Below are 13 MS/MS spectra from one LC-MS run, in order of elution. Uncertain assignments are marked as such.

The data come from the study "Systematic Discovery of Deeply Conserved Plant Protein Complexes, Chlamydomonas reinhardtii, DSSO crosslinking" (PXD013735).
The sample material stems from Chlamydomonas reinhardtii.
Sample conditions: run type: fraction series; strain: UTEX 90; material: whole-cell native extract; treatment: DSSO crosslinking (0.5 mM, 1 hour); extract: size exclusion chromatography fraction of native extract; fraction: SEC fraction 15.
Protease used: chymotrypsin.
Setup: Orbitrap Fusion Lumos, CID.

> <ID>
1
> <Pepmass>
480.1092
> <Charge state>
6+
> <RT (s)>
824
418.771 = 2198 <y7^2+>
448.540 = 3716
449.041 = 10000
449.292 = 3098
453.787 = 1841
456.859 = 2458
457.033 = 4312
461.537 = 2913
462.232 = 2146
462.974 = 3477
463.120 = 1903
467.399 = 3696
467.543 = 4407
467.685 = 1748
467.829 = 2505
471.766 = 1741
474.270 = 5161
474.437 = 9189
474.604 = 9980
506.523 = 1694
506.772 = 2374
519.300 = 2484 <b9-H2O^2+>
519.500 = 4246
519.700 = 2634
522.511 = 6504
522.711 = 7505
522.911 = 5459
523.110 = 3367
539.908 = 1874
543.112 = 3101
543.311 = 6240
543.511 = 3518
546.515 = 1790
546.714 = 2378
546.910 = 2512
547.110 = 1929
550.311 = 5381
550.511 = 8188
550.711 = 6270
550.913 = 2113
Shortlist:
* KQSQRTAVRNKIKEENEKKKGKTF (60%)
* other (40%)
Observed mass: 2874.612 Da

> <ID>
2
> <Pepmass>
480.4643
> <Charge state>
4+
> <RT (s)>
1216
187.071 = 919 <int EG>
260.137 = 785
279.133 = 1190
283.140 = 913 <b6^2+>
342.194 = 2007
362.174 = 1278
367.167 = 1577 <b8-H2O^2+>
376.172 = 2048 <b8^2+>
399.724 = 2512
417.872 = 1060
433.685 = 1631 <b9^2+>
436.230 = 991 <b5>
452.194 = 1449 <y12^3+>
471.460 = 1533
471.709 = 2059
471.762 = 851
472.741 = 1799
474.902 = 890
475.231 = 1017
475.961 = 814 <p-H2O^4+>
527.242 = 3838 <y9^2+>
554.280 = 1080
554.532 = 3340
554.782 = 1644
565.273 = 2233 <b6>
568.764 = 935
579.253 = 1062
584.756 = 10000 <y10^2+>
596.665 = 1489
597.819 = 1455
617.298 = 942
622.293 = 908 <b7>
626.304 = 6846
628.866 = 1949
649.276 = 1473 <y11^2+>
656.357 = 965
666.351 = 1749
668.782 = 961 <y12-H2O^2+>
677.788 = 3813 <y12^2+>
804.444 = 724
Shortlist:
* AVHGAEGEDGC(cam)KDAREAF (90%)
Mass error: +0.3 ppm
Source protein: protein disulfide-isomerase (CHLRE_07g326600v5, A0A2K3DJK2)
Observed mass: 1917.828 Da

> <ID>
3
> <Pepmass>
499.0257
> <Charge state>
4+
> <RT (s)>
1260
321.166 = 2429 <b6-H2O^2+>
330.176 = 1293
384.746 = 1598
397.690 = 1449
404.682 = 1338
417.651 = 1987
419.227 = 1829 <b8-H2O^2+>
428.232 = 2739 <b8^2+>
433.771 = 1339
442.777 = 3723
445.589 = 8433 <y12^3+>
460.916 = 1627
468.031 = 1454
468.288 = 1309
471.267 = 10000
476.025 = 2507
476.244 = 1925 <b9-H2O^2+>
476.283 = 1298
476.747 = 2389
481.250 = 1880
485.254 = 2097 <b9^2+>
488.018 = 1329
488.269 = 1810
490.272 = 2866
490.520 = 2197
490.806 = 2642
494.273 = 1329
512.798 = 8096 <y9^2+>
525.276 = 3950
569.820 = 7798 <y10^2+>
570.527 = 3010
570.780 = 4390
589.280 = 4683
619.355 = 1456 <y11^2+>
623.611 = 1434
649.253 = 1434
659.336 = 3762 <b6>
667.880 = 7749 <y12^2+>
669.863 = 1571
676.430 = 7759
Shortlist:
* KKEDGTPVNPAVPDRRTL (60%)
* other (40%)
Observed mass: 1992.074 Da

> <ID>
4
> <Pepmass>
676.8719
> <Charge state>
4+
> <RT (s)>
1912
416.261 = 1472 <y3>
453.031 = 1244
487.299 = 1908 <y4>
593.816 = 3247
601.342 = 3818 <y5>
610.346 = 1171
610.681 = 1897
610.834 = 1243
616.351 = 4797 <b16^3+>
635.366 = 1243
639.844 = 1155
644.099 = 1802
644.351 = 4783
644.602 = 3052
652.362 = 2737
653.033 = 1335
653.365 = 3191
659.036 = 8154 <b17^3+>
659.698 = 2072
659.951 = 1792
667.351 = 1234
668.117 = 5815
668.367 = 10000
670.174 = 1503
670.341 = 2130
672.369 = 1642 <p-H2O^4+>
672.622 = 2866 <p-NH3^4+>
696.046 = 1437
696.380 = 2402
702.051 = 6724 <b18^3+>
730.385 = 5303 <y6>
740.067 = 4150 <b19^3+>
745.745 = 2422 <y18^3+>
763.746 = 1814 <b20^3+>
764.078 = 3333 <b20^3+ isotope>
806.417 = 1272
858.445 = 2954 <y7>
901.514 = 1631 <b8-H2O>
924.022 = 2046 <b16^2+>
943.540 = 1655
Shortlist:
* GIAIDHRRRNKSLESLQENAQRL (90%)
Mass error: -2.1 ppm
Source protein: 60S ribosomal protein L13 (CHLRE_14g630100v5, A8IUV7)
Observed mass: 2703.458 Da

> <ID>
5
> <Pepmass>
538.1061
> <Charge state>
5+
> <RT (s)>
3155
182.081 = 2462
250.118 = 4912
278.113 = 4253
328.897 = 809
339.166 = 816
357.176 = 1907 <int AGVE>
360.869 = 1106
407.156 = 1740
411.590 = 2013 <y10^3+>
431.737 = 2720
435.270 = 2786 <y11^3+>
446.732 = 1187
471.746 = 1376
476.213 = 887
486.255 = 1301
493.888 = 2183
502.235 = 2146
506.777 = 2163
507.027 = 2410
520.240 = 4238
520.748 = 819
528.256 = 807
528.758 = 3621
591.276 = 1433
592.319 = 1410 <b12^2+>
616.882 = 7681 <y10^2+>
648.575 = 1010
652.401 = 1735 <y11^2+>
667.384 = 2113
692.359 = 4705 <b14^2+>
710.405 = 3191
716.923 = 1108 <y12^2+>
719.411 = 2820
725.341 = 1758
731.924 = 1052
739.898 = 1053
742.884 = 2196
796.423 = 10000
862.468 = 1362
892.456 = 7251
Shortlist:
* (ac)-ATKAGVEKAGVEAEAPQVHRIRITL (55%)
* other (45%)
Observed mass: 2685.494 Da

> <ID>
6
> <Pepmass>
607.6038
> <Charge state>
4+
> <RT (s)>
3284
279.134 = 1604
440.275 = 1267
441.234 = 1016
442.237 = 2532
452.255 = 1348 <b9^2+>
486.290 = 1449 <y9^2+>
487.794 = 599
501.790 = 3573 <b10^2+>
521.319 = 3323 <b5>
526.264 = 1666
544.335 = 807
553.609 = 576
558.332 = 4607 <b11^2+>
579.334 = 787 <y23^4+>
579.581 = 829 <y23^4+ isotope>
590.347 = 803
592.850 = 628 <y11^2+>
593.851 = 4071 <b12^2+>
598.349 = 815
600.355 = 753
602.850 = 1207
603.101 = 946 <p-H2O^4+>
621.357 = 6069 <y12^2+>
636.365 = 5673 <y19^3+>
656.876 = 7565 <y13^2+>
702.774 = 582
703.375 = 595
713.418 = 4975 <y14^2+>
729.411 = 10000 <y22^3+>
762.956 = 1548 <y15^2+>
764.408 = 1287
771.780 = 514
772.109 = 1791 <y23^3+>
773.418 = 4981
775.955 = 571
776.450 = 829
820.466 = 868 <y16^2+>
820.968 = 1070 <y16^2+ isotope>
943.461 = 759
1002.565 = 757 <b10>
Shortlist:
* IKAAHPGLDVIAGNVVTGAQARRL (90%)
Mass error: -0.4 ppm
Source protein: Inosine-5'-monophosphate dehydrogenase (CHLRE_14g614300v5, A8JAP7)
Observed mass: 2426.386 Da

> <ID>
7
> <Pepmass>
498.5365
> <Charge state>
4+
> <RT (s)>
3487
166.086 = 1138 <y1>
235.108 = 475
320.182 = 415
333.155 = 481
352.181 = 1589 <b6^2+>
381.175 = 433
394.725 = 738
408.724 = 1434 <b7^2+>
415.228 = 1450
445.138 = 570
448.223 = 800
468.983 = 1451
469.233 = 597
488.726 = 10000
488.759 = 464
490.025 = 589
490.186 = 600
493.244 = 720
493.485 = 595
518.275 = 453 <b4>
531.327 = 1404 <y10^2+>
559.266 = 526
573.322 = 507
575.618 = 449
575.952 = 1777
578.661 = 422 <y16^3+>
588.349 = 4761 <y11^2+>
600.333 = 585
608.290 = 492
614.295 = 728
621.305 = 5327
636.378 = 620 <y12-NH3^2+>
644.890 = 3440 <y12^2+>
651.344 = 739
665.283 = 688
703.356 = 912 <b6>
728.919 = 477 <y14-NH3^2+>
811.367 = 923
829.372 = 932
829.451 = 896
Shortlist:
* TRIM(ox)GQINGAGLIKRSLF (90%)
Mass error: +1.2 ppm
Source protein: Long-chain-fatty-acid--CoA ligase (CHLRE_13g566650v5, A0A2K3CZB0)
Observed mass: 1990.117 Da

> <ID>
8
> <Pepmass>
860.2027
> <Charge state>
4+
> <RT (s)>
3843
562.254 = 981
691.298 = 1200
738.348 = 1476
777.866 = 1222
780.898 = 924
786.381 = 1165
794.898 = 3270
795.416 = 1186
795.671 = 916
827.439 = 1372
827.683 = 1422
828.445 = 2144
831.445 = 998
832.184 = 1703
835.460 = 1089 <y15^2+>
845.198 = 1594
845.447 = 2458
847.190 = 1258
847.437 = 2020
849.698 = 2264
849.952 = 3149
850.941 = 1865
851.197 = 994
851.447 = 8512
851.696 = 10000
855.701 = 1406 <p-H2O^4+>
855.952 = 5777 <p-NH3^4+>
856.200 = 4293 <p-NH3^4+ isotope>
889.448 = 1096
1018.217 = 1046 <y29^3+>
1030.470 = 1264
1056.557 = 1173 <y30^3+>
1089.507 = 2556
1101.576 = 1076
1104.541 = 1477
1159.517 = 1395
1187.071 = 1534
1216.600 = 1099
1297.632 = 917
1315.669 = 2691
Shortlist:
* NRDVGAARSRISGLEGELAAQRASNAELERQL (60%)
* other (40%)
Observed mass: 3436.782 Da

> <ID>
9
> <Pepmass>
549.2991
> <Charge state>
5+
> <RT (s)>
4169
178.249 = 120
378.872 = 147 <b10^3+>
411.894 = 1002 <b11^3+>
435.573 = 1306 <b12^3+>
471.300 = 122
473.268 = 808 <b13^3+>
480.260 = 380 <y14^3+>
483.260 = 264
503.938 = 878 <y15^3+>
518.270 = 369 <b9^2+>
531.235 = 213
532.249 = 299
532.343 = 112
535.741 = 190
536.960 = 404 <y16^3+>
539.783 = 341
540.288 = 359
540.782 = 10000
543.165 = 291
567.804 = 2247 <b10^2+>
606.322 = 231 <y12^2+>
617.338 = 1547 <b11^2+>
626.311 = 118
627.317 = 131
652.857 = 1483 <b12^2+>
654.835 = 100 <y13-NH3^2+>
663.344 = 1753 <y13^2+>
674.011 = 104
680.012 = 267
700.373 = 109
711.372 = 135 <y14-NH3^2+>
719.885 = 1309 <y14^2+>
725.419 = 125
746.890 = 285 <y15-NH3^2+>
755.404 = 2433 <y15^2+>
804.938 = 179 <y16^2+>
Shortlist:
* HGRQNTLLDVVAINDSGGVKQASHLL (60%)
* other (40%)
Observed mass: 2741.459 Da

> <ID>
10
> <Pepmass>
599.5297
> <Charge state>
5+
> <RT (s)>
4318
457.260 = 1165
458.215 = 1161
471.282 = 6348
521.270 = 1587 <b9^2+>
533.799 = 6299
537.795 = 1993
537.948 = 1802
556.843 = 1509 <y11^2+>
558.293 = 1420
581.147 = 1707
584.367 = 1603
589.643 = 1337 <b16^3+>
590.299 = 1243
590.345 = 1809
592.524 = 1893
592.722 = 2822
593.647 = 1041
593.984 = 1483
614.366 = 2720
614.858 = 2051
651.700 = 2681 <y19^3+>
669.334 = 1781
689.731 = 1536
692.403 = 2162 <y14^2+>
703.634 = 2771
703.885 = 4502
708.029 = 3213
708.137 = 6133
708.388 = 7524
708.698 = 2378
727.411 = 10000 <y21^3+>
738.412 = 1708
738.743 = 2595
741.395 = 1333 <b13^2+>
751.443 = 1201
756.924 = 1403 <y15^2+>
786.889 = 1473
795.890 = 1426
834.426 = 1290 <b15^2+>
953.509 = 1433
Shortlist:
* ARQVETENINRGIEGVDARGVDAALKVL (90%)
Mass error: +2.2 ppm
Source protein: Coiled-coil domain-containing protein (CHLRE_14g629500v5, A0A2K3CYL1)
Observed mass: 2992.612 Da

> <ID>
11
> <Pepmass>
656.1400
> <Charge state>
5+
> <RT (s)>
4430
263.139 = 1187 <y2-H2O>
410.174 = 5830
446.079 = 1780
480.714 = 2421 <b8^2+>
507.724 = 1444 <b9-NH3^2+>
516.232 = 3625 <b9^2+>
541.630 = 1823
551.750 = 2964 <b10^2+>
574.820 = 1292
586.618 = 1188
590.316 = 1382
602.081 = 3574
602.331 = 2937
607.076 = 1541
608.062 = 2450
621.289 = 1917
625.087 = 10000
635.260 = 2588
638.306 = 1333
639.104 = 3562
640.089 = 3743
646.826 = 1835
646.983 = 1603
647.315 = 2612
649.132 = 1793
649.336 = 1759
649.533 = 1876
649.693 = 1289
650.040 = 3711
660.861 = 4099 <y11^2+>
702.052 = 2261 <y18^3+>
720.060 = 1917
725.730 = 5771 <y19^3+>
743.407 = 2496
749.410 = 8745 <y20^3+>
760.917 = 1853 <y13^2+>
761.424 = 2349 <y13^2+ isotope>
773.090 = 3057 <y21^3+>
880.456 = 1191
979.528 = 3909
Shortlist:
* GFVHFEDQAAADRAIQTVNQKEIEGKIVY (60%)
* other (40%)
Observed mass: 3275.664 Da

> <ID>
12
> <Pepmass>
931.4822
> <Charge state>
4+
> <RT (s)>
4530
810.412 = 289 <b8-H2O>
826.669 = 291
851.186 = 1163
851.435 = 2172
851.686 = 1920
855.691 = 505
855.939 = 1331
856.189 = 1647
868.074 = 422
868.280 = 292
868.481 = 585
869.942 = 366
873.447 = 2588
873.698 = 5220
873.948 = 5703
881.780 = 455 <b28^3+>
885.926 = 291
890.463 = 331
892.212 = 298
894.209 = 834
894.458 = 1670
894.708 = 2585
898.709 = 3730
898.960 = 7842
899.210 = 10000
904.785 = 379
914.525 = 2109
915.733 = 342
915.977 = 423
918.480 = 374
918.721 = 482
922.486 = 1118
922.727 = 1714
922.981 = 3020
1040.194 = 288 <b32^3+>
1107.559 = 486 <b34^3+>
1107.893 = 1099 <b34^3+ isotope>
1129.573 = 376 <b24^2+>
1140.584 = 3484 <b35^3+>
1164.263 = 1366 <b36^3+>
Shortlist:
* ATGDRIDVGFGNSANLRGAATAAAVANTSPKYTTVATL (60%)
* other (40%)
Observed mass: 3721.900 Da

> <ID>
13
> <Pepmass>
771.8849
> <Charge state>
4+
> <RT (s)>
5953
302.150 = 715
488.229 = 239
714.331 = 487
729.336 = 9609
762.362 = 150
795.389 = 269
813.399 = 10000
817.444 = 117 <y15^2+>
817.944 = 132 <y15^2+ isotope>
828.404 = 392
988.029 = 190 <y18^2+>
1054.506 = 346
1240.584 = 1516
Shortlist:
* RYEDNFDAVNNLVVIAQDTDKKAIADF (60%)
* other (40%)
Observed mass: 3083.510 Da